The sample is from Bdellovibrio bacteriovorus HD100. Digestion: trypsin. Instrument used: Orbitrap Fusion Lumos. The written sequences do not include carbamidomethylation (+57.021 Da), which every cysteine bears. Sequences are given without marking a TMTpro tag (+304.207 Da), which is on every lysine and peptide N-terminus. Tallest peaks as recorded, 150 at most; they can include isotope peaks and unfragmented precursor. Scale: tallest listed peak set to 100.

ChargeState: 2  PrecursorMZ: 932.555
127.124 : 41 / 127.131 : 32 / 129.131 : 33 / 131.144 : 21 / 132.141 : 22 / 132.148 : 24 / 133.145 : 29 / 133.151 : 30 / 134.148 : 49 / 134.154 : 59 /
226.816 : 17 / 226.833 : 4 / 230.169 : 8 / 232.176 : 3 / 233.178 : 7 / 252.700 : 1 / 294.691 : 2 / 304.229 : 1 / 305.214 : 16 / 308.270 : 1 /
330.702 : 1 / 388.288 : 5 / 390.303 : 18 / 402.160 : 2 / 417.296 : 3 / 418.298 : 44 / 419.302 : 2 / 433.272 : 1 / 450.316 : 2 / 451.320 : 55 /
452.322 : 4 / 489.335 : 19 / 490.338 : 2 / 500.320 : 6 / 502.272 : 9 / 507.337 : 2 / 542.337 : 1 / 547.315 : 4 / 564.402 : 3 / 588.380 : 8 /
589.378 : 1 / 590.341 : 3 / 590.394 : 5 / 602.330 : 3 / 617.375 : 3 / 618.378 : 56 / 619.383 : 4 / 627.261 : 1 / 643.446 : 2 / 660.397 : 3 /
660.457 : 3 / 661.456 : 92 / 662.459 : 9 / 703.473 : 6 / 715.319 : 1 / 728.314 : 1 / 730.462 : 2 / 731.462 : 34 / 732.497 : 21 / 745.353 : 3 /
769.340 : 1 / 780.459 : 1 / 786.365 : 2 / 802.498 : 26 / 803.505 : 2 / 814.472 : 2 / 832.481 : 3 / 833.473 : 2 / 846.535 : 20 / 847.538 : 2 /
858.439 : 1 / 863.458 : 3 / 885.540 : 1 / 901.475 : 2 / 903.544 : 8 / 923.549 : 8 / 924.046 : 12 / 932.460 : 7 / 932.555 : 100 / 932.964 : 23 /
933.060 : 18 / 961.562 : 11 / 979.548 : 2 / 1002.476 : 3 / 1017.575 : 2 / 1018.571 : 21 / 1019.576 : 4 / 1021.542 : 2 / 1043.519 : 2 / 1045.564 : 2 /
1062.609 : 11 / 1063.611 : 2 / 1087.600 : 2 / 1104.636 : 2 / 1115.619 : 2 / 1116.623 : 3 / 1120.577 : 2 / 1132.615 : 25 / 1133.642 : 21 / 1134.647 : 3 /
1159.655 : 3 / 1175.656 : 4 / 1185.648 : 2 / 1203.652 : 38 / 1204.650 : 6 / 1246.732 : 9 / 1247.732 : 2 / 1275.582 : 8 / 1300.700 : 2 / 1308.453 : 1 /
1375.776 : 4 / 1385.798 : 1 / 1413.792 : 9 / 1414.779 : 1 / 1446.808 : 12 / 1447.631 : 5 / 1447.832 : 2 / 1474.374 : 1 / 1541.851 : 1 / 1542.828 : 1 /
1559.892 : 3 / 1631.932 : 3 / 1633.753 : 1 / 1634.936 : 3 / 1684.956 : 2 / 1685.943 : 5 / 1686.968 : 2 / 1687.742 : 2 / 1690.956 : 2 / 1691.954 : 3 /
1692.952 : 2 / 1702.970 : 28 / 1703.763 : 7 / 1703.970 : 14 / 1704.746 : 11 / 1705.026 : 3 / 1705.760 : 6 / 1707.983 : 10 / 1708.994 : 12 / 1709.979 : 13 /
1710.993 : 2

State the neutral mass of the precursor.
With 1.00728 as the proton mass, (m/z − 1.00728) × 2 = 1863.095 Da.

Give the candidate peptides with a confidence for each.
1) IAEIATDNAPIK: 0.99

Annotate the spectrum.
127.12 reporter, 127.13 reporter, 129.13 reporter, 131.14 reporter, 132.14 reporter, 132.15 reporter, 133.15 reporter, 133.15 reporter, 134.15 reporter, 134.15 reporter, 305.21 cleaved tag, 390.30 a1, 402.16 int ATDN, 418.30 b1, 419.30 b1+i, 451.32 y1, 452.32 y1+i, 489.34 b2, 490.34 b2+i, 564.40 y2, 618.38 b3, 619.38 b3+i, 643.45 y3-H2O, 661.46 y3, 662.46 y3+i, 731.46 b4, 732.50 y4, 802.50 b5, 803.51 b5+i, 846.54 y5, 847.54 y5+i, 885.54 b6-H2O, 903.54 b6, 923.55 parent-H2O²⁺, 924.05 parent-NH3²⁺, 932.56 parent²⁺, 933.06 parent²⁺+i, 961.56 y6, 1018.57 b7, 1019.58 b7+i, 1062.61 y7, 1063.61 y7+i, 1116.62 y8-NH3, 1132.62 b8, 1133.64 y8, 1134.65 y8+i, 1175.66 a9, 1185.65 b9-H2O, 1203.65 b9, 1204.65 b9+i, 1246.73 y9, 1247.73 y9+i, 1300.70 b10, 1375.78 y10, 1385.80 a11, 1413.79 b11, 1446.81 y11
Probable co-eluting peptide: IGDLCWAAGDQQAR [z=2] - 502.27 y4, 745.35 y7, 863.46 b5, 1002.48 y9, 1120.58 b7, 1275.58 y11, 1447.63 y13